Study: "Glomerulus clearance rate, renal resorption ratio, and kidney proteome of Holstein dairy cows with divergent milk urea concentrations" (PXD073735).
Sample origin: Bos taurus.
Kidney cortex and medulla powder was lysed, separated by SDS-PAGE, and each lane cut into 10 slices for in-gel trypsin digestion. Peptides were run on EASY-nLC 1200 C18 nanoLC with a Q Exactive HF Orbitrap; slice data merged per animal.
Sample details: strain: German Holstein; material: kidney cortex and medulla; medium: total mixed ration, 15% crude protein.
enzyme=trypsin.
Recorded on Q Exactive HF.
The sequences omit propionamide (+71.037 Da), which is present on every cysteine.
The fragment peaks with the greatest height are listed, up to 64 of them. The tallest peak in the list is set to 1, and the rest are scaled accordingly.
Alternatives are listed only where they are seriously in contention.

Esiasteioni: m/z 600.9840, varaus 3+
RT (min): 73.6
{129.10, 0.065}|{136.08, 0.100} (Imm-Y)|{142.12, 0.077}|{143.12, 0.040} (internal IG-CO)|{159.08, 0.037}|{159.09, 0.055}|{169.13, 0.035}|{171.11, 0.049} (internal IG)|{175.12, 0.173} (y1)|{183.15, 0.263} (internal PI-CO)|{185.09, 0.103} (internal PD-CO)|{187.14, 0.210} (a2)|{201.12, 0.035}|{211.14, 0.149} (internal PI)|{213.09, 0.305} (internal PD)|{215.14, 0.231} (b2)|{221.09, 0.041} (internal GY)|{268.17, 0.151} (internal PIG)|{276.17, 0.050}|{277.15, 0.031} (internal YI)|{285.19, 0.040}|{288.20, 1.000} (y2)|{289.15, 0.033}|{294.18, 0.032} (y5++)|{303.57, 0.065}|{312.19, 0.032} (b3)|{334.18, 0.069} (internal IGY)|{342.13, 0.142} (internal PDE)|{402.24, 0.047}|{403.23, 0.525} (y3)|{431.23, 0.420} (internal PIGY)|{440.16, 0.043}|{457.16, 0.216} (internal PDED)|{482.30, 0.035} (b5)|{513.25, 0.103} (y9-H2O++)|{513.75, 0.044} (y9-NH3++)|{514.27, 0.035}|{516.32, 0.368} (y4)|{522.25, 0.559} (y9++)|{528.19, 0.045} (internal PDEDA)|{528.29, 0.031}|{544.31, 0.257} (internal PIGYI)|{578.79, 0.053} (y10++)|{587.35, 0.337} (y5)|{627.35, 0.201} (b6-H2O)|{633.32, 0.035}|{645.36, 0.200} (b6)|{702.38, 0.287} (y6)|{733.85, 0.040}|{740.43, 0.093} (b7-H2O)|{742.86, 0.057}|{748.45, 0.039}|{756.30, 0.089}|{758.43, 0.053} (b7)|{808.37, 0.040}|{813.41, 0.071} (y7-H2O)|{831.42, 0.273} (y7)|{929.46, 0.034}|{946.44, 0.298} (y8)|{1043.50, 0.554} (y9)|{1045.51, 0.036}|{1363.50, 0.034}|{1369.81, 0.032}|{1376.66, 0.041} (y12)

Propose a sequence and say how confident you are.
LTPIGYIPDEDALDLR - 0.99

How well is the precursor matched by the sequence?
Calc. m/z 600.9841, error -0.2 ppm.

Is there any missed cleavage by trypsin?
Zero.

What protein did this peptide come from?
Phosphoenolpyruvate carboxykinase, cytosolic [GTP] (PCK1, F1N1Z7), residues 552 to 567.